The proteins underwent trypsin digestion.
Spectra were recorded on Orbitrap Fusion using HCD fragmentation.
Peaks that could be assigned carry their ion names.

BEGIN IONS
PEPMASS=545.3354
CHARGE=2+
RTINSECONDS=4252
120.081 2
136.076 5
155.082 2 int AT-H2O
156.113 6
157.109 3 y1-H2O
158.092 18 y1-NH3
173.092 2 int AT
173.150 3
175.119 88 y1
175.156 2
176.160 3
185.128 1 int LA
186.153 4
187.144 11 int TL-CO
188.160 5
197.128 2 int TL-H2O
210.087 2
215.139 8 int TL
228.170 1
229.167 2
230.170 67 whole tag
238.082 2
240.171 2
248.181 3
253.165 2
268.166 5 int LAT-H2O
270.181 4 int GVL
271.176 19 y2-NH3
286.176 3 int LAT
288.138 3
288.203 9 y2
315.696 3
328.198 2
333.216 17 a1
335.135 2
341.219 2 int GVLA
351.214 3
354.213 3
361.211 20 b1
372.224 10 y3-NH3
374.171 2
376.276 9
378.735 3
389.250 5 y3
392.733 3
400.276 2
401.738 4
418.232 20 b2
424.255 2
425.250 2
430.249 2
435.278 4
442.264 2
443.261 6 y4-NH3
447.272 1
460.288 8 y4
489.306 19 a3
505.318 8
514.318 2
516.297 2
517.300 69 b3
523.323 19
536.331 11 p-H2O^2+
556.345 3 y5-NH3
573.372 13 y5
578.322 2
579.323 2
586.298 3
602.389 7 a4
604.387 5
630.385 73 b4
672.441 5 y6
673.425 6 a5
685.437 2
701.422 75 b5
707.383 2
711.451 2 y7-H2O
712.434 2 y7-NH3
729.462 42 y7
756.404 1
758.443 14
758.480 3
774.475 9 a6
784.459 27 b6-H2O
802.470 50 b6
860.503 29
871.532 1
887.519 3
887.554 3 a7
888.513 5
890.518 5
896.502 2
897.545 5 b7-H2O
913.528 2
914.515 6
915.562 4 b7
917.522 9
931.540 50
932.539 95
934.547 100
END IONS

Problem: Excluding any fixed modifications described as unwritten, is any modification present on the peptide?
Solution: Affirmative: a TMT 6/10/11-plex tag on the N-terminus.

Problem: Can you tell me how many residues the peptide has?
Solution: 8 residues in total.

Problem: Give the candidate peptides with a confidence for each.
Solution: [+229.1629]-MGVLATLR
Match probability: 99%